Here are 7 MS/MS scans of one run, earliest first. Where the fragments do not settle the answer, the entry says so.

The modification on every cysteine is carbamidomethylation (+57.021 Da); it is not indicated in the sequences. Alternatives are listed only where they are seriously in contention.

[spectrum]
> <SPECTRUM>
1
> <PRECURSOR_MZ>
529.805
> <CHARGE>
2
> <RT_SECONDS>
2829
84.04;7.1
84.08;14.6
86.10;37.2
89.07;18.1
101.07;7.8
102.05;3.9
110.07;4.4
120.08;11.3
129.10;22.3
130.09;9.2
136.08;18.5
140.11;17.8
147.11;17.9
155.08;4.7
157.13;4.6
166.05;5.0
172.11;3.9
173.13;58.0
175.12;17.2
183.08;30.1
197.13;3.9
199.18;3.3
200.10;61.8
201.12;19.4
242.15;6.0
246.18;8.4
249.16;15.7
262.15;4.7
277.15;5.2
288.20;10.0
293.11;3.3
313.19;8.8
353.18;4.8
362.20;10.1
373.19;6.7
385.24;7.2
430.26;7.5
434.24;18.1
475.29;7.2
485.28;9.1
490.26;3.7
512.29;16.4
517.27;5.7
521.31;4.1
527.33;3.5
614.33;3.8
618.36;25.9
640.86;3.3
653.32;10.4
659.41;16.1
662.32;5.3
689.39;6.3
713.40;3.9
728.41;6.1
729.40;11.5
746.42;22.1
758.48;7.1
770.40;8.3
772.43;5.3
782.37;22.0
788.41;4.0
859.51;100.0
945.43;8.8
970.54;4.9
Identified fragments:
- y1, 147.11
- y2, 246.18
- y4, 434.24
- y5, 618.36
- y6, 746.42
- y7, 859.51
- y7 2+, 430.26
- b2, 200.10
- b3, 313.19
- y1-H2O, 129.10
- y1-NH3, 130.09
- y6-NH3, 729.40
- y8-NH3, 970.54
- b2-NH3, 183.08
- a2, 172.11
- int QL, 242.15
- int K(prop)GM, 373.19
- imm(Q-NH3), 84.04
- imm(K-NH3), 84.08
- imm(L/I), 86.10
- imm(Q), 101.07
Possible peptides:
#1 AQLQK(prop)GMVK (probable, 90%)
Source protein: Clathrin heavy chain 1 (CLTC, Q00610); Neutral mass: 1057.595 Da; Residues whose order the peaks leave open: A1-Q2, G6-M7

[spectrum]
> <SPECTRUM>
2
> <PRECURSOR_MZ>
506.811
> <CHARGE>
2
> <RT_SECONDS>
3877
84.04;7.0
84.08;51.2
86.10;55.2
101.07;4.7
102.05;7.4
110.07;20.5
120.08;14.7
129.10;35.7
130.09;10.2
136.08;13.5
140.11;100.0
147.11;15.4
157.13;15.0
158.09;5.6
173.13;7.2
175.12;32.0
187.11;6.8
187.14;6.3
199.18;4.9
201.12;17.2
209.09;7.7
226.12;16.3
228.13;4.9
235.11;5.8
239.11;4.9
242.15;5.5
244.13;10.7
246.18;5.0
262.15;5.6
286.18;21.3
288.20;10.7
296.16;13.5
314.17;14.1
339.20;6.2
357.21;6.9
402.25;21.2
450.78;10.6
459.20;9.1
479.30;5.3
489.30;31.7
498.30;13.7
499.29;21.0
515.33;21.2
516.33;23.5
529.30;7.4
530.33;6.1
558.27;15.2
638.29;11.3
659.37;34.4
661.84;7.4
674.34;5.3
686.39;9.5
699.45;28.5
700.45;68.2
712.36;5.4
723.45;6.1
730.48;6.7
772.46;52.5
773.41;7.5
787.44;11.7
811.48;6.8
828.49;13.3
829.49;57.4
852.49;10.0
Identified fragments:
- y1, 175.12
- y2, 288.20
- y3, 402.25
- y4, 515.33
- y5, 699.45
- y6, 828.49
- b2, 314.17
- b3, 498.30
- y1-NH3, 158.09
- b2-H2O, 296.16
- a1, 157.13
- a2, 286.18
- imm(E-H2O), 84.04
- imm(L/I), 86.10
- imm(E), 102.05
Possible peptides:
#1 K(prop)EK(prop)INIR (probable, 85%)
Source protein: Transketolase (TKT, P29401); Neutral mass: 1011.607 Da; Residues whose order the peaks leave open: none

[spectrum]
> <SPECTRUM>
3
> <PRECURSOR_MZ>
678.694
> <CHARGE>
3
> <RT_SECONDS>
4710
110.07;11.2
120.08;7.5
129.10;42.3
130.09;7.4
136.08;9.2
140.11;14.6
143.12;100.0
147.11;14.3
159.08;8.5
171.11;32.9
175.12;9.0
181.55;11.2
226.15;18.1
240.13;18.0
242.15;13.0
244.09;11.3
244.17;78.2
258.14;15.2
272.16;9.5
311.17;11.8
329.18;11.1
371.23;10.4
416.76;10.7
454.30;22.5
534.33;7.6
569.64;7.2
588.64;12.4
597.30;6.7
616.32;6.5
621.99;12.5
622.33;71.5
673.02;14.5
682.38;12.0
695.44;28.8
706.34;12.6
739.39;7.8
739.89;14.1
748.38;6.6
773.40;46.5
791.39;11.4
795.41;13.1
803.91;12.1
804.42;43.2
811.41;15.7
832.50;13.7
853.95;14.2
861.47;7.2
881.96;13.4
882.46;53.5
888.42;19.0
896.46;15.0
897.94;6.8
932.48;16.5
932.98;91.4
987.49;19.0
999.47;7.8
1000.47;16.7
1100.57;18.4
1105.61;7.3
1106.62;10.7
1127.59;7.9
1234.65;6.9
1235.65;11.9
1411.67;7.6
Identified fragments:
- y1, 147.11
- y2, 244.17
- y4, 454.30
- y6, 695.44
- y7, 832.50
- y7 2+, 416.76
- y9, 1105.61
- y12 2+, 739.39
- y13 2+, 803.91
- y15 2+, 881.96
- y16 2+, 932.48
- y16 3+, 621.99
- b2, 171.11
- b3, 272.16
- b4, 329.18
- y1-H2O, 129.10
- y1-NH3, 130.09
- y2-H2O, 226.15
- b4-H2O, 311.17
- a2, 143.12
- int TGV-H2O, 240.13
- int TGV, 258.14
- int ITGV, 371.23
- imm(H), 110.07
Possible peptides:
#1 GITGVEDKESWHGK(prop)PLPK (probable, 85%)
Source protein: Transketolase (TKT, P29401); Neutral mass: 2033.060 Da; Residues whose order the peaks leave open: G1-I2, D7-E9, S10-W11, G13-K14, P15-L16

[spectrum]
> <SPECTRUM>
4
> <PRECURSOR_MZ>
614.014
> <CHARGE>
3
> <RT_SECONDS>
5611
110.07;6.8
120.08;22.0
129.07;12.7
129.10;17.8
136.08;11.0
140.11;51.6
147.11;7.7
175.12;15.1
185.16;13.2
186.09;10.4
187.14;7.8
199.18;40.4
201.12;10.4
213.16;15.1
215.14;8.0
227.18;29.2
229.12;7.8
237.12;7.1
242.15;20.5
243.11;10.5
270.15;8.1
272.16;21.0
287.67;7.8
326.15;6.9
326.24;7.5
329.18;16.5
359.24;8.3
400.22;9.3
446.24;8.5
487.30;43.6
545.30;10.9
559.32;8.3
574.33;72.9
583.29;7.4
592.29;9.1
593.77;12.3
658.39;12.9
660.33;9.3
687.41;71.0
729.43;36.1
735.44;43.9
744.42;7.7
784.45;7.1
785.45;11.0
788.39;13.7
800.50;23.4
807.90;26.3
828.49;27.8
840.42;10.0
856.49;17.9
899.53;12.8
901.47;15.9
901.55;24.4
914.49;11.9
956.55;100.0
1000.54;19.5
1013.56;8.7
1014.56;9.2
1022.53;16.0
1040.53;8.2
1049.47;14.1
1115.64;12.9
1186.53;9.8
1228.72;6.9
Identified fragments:
- y1, 147.11
- y4, 487.30
- y5, 574.33
- y5 2+, 287.67
- y6, 687.41
- y7, 800.50
- y8, 901.55
- y10, 1115.64
- y11, 1228.72
- y13 2+, 735.44
- y16 2+, 856.49
- b2, 129.07
- b3, 186.09
- b4, 243.11
- b9, 840.42
- b11, 1040.53
- y1-H2O, 129.10
- b11-H2O, 1022.53
Possible peptides:
#1 GAGGQGK(prop)LDVTILSPSRK (favoured, 70%)
Neutral mass: 1839.020 Da

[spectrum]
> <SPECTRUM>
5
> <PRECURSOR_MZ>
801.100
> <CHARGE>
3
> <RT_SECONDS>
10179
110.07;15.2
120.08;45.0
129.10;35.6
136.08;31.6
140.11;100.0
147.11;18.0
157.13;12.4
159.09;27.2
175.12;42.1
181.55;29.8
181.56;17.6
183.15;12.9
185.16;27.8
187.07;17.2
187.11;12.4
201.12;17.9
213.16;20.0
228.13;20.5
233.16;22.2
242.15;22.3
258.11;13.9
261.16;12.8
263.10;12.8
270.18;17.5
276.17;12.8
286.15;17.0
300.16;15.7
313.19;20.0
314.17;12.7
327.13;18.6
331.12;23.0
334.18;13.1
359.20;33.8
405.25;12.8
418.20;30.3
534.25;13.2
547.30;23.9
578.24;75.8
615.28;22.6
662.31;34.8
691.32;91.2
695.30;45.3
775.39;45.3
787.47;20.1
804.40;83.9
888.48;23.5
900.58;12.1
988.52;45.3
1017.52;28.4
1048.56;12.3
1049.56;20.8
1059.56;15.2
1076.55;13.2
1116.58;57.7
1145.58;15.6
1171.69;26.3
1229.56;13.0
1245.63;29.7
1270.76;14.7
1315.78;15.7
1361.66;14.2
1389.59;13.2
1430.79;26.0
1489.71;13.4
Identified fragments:
- y1, 175.12
- y4, 418.20
- y5, 578.24
- y6, 691.32
- y7, 804.40
- y8, 988.52
- y9, 1059.56
- y10, 1116.58
- y11, 1245.63
- b2, 213.16
- b3, 270.18
- b7, 787.47
- b19 2+, 1049.56
- a2, 185.16
- int EGA, 258.11
- int GAK(prop), 313.19
- int LGY, 334.18
- imm(Y), 136.08
Possible peptides:
#1 VLGYIQLGQK(prop)EGAK(prop)LLCGGER (probable, 90%)
Source protein: Aldehyde dehydrogenase X, mitochondrial (ALDH1B1, P30837); Neutral mass: 2400.278 Da; Residues whose order the peaks leave open: V1-L2, Y4-L7, G8-K10

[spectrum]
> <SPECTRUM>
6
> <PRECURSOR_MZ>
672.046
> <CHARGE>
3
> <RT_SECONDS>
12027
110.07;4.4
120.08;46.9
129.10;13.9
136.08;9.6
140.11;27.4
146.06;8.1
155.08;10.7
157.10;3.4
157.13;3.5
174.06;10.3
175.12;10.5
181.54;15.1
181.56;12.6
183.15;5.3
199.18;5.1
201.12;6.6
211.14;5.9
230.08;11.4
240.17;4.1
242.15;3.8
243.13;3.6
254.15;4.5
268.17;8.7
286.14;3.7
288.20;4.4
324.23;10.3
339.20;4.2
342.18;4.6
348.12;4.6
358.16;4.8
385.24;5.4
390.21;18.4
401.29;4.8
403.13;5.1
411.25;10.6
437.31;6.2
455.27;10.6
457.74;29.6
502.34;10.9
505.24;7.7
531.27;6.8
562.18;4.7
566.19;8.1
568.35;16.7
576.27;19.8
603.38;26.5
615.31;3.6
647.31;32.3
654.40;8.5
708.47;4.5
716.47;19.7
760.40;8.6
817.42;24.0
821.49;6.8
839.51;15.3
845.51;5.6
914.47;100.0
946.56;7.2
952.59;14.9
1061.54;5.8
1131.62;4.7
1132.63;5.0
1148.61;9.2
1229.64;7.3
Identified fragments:
- y1, 175.12
- y3, 390.21
- y4, 505.24
- y5, 576.27
- y6, 647.31
- y7, 760.40
- y8, 817.42
- y9, 914.47
- y9 2+, 457.74
- y10, 1061.54
- y10 2+, 531.27
- b3, 342.18
- b4, 455.27
- b5, 568.35
- b7, 839.51
- b8, 952.59
- b7-H2O, 821.49
- b7-H2O 2+, 411.25
- int PG, 155.08
- int PI-CO, 183.15
- int IS, 201.12
- int PI, 211.14
- int GLA, 242.15
- int PGL, 268.17
- int PIL, 324.23
- int PGLA, 339.20
- int ISK(prop), 385.24
- int PILI, 437.31
- int PILISK(prop), 708.47
- imm(F), 120.08
Possible peptides:
#1 MPILISK(prop)IFPGLAADQSR selected as M+1 (probable, 90%)
Source protein: Beta-2-syntrophin (SNTB2, Q13425); Neutral mass: 2013.116 Da (M+1 peak); Residues whose order the peaks leave open: M1-I3, S6-K7, Q16-S17

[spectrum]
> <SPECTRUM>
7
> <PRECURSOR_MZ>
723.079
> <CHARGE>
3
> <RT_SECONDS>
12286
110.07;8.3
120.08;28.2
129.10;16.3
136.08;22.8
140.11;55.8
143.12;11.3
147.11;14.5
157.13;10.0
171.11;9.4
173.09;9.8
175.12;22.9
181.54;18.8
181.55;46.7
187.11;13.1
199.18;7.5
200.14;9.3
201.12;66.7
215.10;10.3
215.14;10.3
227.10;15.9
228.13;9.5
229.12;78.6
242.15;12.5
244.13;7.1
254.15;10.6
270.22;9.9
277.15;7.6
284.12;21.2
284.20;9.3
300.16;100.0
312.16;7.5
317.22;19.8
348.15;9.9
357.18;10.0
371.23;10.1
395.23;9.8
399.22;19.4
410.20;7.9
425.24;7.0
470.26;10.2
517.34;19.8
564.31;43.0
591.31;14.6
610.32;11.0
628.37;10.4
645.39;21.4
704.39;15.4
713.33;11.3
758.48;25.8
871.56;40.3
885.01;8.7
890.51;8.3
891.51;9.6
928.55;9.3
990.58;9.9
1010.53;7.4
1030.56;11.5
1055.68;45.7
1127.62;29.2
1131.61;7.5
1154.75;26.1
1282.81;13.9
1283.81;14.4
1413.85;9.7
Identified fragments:
- y1, 147.11
- y3, 317.22
- y5, 517.34
- y6, 645.39
- y7, 758.48
- y8, 871.56
- y9, 1055.68
- y10, 1154.75
- y11, 1282.81
- y12, 1413.85
- b2, 229.12
- b3, 300.16
- b4, 399.22
- b5, 470.26
- y1-H2O, 129.10
- y6-NH3, 628.37
- y7-NH3 2+, 371.23
- a2, 201.12
- int AV-CO, 143.12
- int AV, 171.11
- int QV-CO, 200.14
- int PE, 227.10
- int QV, 228.13
- int LQ, 242.15
- int GPE, 284.12
- int VK(prop), 284.20
- y11 isotope, 1283.81
Possible peptides:
#1 DLAVAGPEMQVK(prop)LLQSLGLK selected as M+1 (probable, 90%)
Source protein: Major vault protein (MVP, Q14764); Neutral mass: 2166.215 Da (M+1 peak); Residues whose order the peaks leave open: D1-L2, G6-E8, S16-L17, G18-L19

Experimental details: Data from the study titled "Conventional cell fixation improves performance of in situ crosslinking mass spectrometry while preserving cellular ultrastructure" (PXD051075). Species in the dataset: Escherichia coli and Homo sapiens. The study tests whether pre-fixing cells with 4% formaldehyde, optionally followed by Triton X-100 permeabilization, preserves cell structure and improves in situ protein labeling and crosslinking for crosslinking mass spectrometry. These runs are monovalent NHS-ester labeling experiments in A549 lung carcinoma cells, comparing live cells with formaldehyde-fixed and fixed plus permeabilized cells, to measure the percent of the proteome labeled. Live, formaldehyde-fixed or fixed+permeabilized A549 cells labeled with 1 mM NHS ester for 30 min, Tris-quenched, formaldehyde reversed by boiling, SP3 cleanup, trypsin digest, C18 ZipTip; nanoLC C18 50 cm, Orbitrap Eclipse DDA stepped HCD. Conditions of this sample: strain: A549; material: cells; treatment: 4% formaldehyde fixation; dose: 1 mM labeling reagent; time: 30 min labeling; medium: Ham's F-12K with 10% FBS. Peptides were generated by digestion with trypsin. Spectra were recorded on Orbitrap Eclipse using HCD fragmentation.